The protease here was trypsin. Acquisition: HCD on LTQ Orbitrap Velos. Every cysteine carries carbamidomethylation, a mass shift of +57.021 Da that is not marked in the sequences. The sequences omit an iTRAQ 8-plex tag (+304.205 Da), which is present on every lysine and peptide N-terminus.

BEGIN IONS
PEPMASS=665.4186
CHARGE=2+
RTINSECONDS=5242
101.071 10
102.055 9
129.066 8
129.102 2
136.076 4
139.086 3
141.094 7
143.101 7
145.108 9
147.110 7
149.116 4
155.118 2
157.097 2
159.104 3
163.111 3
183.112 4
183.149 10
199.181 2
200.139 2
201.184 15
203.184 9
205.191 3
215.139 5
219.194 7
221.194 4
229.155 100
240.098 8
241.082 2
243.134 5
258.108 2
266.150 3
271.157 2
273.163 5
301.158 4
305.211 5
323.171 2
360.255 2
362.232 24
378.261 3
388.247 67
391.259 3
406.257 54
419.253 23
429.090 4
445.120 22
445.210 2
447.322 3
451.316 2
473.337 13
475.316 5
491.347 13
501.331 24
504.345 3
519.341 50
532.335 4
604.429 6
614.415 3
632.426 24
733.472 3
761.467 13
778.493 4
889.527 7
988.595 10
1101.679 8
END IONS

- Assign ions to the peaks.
  101.071 imm(Q)
102.055 imm(E)
215.139 int LE-28
229.155 y2
240.098 int EQ-18
243.134 int LE
258.108 int EQ
305.211 whole tag
378.261 a1
406.257 b1
491.347 a2
501.331 b2-18
519.341 b2
604.429 a3
614.415 b3-18
632.426 b3
733.472 a4
761.467 b4
889.527 b5
988.595 b6
1101.679 b7

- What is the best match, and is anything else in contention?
  TILEQVLPI
Posterior probability: 99%

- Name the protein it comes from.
  DnaJ heat shock protein family (Hsp40) member B1 (Dnajb1, D3ZUU5, Rattus norvegicus), residues 448 to 456.

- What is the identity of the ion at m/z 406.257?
  m/z 406.257, ion b1, the first residue (T), charge 1+.

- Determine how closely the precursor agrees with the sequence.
  Theory gives m/z 665.4184; the error is then +0.3 ppm.

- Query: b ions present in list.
  b1, b2, b3, b4, b5, b6 and b7.